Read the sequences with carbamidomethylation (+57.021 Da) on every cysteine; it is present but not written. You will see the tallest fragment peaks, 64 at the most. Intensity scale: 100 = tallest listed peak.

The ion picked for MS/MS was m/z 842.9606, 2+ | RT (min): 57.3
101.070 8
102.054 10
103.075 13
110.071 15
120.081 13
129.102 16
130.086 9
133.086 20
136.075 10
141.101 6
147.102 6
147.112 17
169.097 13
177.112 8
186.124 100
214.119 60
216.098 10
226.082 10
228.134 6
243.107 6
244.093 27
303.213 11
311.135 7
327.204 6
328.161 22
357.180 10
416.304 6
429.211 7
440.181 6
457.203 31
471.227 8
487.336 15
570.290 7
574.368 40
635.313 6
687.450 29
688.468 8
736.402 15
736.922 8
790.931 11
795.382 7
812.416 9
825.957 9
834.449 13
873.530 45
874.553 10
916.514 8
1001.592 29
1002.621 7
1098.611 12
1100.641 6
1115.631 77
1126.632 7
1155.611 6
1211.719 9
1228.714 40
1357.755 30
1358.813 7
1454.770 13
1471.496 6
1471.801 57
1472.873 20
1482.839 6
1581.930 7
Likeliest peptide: NVNELNQWLSALRK
Chance of being right: 0.99
Formula: C74H121N23O22 | Source protein: RasGAP-activating-like protein 1 (RASAL1, O95294) | Observed mass: 1683.907 Da
Ion assignments: Imm-Q = 101.070, Imm-E = 102.054, y1-H2O = 129.102, y1-NH3 = 130.086, y1 = 147.112, a2 = 186.124, b2 = 214.119, internal NE-CO = 216.098, internal NE-H2O = 226.082, internal LN = 228.134, internal NQ = 243.107, internal NE = 244.093, y2 = 303.213, b3-NH3 = 311.135, b3 = 328.161, y3 = 416.304, a4 = 429.211, b4-NH3 = 440.181, b4 = 457.203, y4 = 487.336, b5 = 570.290, y5 = 574.368, y6 = 687.450, y12^2 = 736.402, prec-NH3^2 = 834.449, y7 = 873.530, y8 = 1001.592, y9-NH3 = 1098.611, y9 = 1115.631, y10 = 1228.714, y11 = 1357.755, y12-NH3 = 1454.770, y12 = 1471.801

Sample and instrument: The sample is from Homo sapiens. Proteins were subjected to digestion with trypsin. Fragment ions were generated by HCD.